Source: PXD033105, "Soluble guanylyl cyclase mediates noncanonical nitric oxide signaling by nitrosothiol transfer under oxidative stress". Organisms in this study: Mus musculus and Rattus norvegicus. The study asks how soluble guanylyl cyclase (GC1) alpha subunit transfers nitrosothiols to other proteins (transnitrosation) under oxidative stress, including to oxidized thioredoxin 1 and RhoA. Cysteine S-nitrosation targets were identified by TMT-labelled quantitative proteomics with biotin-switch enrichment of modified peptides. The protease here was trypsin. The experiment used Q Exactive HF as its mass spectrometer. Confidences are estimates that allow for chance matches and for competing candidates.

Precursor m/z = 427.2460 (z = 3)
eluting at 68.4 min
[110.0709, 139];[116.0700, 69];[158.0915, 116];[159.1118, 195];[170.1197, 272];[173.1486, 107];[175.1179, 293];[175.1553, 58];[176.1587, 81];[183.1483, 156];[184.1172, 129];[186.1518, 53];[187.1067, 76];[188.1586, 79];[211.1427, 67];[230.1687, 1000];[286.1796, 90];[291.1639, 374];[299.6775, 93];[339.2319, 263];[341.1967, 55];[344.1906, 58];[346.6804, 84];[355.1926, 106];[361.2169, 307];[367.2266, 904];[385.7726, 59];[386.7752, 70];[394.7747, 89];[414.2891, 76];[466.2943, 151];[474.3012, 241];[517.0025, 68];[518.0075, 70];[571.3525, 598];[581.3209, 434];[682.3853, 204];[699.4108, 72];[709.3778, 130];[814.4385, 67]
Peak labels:
* 175.12 = y1 +R
* 361.22 = y3 +SV
* 474.30 = y4 +L
* 571.35 = y5 +P
* 286.18 = y5++
* 699.41 = y6 +Q
* 814.44 = y7 +D
* 367.23 = b1 +[+229.1629]-H
* 184.12 = b1++
* 466.29 = b2 +V
* 581.32 = b3 +D
* 291.16 = b3++
* 709.38 = b4 +Q
* 355.19 = b4++
* 158.09 = y1-NH3
* 344.19 = y3-NH3
* 682.39 = y6-NH3
* 346.68 = b4-NH3++
* 339.23 = a1
* 159.11 = internal SV-CO
* 183.15 = internal PL-CO
* 187.11 = internal SV
* 211.14 = internal PL
* 110.07 = imm(H)
* 230.17 = whole tag
Potential peptides:
1) [+229.1629]-HVDQPLSVR (almost certain, 99%)
Mods: a TMT 6/10/11-plex tag on the N-terminus; Chemical formula: C53[13C]4H95N16[15N]O16; Theoretical neutral mass: 1278.7247 Da; Precursor mass error: -6.7 ppm; Bond coverage: 7 of 8; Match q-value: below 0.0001; Order taken from the database: S7-V8